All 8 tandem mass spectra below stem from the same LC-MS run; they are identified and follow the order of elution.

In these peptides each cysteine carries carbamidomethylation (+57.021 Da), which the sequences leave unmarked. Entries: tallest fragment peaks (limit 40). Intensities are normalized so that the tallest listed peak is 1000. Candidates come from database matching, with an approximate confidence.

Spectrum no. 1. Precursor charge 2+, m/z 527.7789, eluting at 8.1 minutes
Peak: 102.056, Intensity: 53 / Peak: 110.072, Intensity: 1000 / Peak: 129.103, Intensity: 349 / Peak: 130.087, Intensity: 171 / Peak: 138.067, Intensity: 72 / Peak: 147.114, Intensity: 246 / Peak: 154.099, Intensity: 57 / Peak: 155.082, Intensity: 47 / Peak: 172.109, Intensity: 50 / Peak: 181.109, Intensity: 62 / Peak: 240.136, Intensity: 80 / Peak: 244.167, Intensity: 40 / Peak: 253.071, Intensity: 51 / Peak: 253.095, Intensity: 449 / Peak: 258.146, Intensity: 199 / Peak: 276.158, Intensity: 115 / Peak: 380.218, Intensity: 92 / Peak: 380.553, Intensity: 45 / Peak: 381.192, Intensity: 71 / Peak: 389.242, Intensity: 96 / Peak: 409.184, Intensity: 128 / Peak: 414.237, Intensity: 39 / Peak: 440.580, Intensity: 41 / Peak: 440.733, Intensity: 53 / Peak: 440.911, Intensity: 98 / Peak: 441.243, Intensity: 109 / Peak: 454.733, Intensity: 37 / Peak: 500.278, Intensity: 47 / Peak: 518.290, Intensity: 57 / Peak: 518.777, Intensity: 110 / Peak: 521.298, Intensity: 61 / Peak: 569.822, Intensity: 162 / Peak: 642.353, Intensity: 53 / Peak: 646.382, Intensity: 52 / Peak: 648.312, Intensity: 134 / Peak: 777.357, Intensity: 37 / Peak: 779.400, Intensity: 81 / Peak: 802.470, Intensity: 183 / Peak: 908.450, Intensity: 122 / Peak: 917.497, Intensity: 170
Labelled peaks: Imm-E 102.056, Imm-H 110.072, y1-H2O 129.103, y1-NH3 130.087, y1 147.114, b2 253.095, y2-H2O 258.146, y2 276.158, a4 381.192, y3 389.242, b4 409.184, int(GVKE) 414.237, b8^2+ 454.733, y4-H2O 500.278, y4 518.290, p-H2O^2+ 518.777, y5 646.382, b6-H2O 648.312, b7 779.400, y7 802.470, b8 908.450, y8 917.497
Putative IDs:
1. HDGVKEIEK: 0.99
Modifications: none
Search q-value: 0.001
Measured neutral mass: 1053.543 Da

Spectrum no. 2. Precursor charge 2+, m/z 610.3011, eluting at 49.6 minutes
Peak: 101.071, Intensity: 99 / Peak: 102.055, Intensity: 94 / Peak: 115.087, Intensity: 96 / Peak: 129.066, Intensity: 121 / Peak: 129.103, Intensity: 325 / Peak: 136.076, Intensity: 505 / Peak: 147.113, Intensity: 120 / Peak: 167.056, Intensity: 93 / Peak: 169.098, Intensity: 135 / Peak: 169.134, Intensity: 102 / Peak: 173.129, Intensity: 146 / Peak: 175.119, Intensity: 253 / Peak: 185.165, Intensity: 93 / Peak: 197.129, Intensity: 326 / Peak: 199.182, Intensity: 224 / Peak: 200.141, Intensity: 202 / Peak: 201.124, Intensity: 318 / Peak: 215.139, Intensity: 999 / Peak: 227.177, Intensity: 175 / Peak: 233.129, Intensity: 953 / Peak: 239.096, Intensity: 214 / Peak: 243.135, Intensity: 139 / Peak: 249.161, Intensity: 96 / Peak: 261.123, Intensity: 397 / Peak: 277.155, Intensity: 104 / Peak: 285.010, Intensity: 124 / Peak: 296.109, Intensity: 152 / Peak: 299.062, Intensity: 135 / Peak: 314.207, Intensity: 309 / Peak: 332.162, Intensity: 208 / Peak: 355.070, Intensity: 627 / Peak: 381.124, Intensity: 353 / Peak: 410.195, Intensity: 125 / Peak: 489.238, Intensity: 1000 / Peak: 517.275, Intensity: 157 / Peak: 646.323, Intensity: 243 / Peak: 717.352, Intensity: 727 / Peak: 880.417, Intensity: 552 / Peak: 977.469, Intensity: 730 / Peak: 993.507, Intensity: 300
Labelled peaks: a1 102.055, Imm-Y 136.076, y1 175.119, a2 215.139, int(PY-CO) 233.129, b2 243.135, int(PY) 261.123, int(PYA) 332.162, y8^2+ 489.238, y4 517.275, y5 646.323, y6 717.352, y7 880.417, y8 977.469
Putative IDs:
1. EIPYAENVER: 0.99
Modifications: none
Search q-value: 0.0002
Measured neutral mass: 1218.588 Da

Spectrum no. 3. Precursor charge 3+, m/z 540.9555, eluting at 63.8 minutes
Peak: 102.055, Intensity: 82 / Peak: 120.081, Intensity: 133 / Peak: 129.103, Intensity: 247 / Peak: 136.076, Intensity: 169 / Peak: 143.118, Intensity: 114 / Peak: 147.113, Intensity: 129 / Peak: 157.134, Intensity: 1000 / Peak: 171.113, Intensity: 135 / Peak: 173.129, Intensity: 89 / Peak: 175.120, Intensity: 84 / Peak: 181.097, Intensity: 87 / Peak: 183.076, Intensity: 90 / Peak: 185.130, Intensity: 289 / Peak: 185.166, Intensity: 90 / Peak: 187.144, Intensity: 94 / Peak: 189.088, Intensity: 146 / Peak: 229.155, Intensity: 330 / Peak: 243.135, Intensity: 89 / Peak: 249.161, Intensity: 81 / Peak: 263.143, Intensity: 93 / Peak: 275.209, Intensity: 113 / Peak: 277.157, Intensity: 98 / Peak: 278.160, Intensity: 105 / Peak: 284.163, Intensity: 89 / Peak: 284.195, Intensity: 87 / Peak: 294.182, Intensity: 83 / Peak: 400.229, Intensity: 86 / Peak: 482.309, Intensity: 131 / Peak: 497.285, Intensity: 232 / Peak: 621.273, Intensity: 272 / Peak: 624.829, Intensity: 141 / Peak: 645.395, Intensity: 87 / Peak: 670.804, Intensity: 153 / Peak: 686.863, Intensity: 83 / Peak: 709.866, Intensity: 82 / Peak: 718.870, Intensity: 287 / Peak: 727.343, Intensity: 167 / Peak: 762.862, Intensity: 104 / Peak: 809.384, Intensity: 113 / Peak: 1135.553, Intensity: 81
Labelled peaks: Imm-E 102.055, y1-H2O 129.103, y1 147.113, a2 157.134, b2 185.130, y2 275.209, y10^2+ 624.829, y5 645.395, y12-H2O^2+ 709.866, y12^2+ 718.870
Putative IDs:
1. ALSTLDM[+15.9949]EVEQIKK: 0.90
Modifications: oxidation on M7
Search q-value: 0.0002
Organism: Marchantia polymorpha
Measured neutral mass: 1619.845 Da

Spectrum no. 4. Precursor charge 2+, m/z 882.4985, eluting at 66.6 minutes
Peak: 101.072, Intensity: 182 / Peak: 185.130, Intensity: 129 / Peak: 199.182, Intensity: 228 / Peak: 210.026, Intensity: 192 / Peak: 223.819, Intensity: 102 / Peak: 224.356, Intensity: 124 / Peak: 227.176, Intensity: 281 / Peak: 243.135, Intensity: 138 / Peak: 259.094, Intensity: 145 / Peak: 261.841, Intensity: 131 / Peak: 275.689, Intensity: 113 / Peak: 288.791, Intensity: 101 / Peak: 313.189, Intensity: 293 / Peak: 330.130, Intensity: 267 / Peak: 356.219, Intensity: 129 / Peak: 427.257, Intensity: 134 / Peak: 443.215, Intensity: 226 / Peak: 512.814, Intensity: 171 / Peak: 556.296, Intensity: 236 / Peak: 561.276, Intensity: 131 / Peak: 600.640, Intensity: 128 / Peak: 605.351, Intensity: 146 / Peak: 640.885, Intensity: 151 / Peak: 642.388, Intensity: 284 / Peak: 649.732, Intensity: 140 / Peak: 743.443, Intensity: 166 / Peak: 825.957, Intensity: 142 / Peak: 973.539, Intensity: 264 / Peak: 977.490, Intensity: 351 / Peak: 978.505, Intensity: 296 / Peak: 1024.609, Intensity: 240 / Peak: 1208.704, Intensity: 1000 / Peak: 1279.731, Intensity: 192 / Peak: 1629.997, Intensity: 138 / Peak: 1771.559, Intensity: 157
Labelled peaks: int(AL) 185.130, a2 199.182, b2 227.176, int(LE) 243.135, int(EE) 259.094, int(EEA) 330.130, b3 356.219, int(LEEA) 443.215, y9^2+ 512.814, b5 556.296, y5 642.388, y6 743.443, y15^2+ 825.957, y9 1024.609, y11 1208.704, y12 1279.731
Putative IDs:
1. LLEEAPSPALTPELRK: 0.99
Modifications: none
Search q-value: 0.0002
Organism: Marchantia polymorpha
Measured neutral mass: 1762.982 Da

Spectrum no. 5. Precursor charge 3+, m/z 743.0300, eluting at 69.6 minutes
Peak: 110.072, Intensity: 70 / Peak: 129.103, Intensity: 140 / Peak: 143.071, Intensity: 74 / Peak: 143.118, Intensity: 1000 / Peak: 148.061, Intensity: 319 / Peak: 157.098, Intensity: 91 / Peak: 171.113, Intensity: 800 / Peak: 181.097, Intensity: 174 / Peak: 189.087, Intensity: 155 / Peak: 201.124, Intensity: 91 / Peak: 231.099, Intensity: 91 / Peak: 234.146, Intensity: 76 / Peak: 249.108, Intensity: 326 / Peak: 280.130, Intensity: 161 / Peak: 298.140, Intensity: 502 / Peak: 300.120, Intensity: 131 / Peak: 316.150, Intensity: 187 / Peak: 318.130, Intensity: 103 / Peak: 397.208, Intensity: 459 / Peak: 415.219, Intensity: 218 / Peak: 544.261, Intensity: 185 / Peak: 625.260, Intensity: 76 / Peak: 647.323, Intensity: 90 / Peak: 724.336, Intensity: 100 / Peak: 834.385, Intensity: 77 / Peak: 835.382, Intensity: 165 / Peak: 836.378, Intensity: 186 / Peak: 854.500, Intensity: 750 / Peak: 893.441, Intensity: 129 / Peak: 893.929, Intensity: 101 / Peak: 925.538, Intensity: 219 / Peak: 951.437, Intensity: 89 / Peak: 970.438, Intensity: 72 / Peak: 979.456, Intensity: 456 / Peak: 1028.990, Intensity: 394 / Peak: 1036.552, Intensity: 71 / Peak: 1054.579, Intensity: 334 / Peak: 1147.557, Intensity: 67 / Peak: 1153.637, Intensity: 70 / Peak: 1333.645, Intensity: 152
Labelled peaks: Imm-H 110.072, y1-H2O 129.103, a2 143.118, b2 171.113, y2 234.146, int(DSL-H2O) 298.140, int(DSL) 316.150, y18^2+ 979.456, y19^2+ 1028.990, y12 1333.645
Putative IDs:
1. AVVGDSLDHPDLDLTNETTSK: 0.90
Modifications: none
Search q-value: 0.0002
Measured neutral mass: 2226.068 Da

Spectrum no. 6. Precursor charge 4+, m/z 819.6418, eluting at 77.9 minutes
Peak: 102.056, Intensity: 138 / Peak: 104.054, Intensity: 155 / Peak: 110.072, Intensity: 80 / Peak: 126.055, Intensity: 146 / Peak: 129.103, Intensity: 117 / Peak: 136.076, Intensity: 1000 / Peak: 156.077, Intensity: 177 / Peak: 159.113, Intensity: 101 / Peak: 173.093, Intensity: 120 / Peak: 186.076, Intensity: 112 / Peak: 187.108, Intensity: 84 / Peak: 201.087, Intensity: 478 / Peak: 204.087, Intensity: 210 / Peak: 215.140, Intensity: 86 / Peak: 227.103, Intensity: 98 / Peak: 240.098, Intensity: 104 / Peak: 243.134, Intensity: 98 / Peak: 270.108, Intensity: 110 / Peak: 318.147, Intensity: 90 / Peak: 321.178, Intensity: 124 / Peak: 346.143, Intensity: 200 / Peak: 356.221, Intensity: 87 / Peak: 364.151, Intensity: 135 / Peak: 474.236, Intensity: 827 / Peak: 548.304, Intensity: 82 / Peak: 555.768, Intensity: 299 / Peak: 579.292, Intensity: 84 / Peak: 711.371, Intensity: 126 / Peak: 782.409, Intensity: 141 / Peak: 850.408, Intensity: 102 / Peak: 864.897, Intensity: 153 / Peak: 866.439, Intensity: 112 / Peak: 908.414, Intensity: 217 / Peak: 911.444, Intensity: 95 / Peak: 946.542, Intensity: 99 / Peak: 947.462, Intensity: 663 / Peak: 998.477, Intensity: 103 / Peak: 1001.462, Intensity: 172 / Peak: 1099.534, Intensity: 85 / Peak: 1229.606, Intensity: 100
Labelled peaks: a1 102.056, y1-H2O 129.103, Imm-Y 136.076, b2-H2O 240.098, y3 321.178, int(EAY-H2O) 346.143, int(EAY) 364.151, y5 548.304, y6 711.371, y7 782.409, y8 911.444, y9 998.477, y10 1099.534, y22-NH3^2+ 1229.606
Putative IDs:
1. EQSPTEEPEPLERDLPTVETSEAYNISSK: 0.90
Modifications: none
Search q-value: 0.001
Organism: Marchantia polymorpha
Measured neutral mass: 3274.538 Da

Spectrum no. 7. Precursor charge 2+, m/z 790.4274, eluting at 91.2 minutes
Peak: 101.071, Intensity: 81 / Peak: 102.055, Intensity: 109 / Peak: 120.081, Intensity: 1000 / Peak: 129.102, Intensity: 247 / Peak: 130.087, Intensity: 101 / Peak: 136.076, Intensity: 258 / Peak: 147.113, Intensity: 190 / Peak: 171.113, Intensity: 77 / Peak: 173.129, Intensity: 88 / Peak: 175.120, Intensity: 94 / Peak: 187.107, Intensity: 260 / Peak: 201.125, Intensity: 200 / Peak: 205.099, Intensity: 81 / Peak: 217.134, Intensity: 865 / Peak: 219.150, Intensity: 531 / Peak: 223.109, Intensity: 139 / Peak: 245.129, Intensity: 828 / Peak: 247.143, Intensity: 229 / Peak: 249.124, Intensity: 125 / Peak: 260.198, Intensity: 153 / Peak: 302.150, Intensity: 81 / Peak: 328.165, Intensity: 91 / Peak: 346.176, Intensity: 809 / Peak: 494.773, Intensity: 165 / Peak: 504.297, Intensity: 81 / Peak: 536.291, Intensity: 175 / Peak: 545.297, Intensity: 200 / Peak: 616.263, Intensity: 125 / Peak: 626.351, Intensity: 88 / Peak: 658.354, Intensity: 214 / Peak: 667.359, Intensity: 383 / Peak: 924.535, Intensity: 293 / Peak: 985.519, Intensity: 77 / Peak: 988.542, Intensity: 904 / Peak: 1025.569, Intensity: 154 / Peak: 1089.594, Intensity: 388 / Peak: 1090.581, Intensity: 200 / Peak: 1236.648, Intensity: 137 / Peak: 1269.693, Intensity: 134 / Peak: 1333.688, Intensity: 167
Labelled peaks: Imm-E 102.055, Imm-F 120.081, y1-H2O 129.102, y1-NH3 130.087, y1 147.113, int(FP-CO) 217.134, a2 219.150, int(FP) 245.129, b2 247.143, int(FT) 249.124, y2 260.198, int(PFT-H2O) 328.165, int(PFT) 346.176, y8^2+ 494.773, y9-H2O^2+ 536.291, y9^2+ 545.297, int(PEM[+15.9949]IE) 616.263, y11-H2O^2+ 658.354, y11^2+ 667.359, y8-CH4SO 924.535, y8 988.542, y9 1089.594, y10 1236.648, y11 1333.688
Putative IDs:
1. VFPFTPEM[+15.9949]IEILK: 0.99
Modifications: oxidation on M8
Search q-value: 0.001
Measured neutral mass: 1578.840 Da

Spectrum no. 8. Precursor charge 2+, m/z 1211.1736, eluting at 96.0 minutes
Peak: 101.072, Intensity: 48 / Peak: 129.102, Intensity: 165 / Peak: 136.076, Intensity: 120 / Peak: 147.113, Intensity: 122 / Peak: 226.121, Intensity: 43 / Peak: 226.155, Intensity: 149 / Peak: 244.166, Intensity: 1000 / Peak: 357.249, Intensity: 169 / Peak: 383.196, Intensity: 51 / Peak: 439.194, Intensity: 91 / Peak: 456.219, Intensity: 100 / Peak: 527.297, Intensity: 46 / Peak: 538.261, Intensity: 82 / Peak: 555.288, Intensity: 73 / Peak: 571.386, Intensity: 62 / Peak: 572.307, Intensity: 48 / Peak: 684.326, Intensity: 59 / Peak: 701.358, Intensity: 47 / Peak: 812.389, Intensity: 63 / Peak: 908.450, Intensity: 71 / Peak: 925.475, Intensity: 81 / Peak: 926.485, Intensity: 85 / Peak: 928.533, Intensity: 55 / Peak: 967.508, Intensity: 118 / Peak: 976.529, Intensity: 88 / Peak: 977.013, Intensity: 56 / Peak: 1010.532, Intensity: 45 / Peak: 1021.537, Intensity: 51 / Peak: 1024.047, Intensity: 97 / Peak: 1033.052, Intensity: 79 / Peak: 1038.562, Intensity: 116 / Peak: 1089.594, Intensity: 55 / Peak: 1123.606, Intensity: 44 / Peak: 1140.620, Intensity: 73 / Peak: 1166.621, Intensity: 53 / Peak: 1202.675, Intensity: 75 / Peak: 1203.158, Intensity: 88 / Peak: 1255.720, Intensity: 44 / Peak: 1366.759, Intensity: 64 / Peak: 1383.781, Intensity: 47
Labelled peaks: Imm-Q 101.072, a2 129.102, y1 147.113, y2-H2O 226.155, y2 244.166, y3 357.249, b5-NH3 439.194, b5 456.219, a6 527.297, b6-NH3 538.261, b6 555.288, y5 571.386, b7 684.326, b8 812.389, b9-NH3 908.450, b9 925.475, b9 isotope 926.485, y8 928.533, b18-H2O^2+ 967.508, b10-NH3 1021.537, b19-H2O^2+ 1024.047, b19^2+ 1033.052, b10 1038.562, b20^2+ 1089.594, b11 1166.621, y11 1255.720, y12-NH3 1366.759, y12 1383.781
Putative IDs:
1. VGNGQVEQLIQQAKDELTLIPK: 0.99
Modifications: none
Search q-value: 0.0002
Organism: Marchantia polymorpha
Measured neutral mass: 2420.333 Da

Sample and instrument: This one is from Marchantia polymorpha. The digesting enzyme was trypsin. Fragmentation: HCD; instrument: Q Exactive.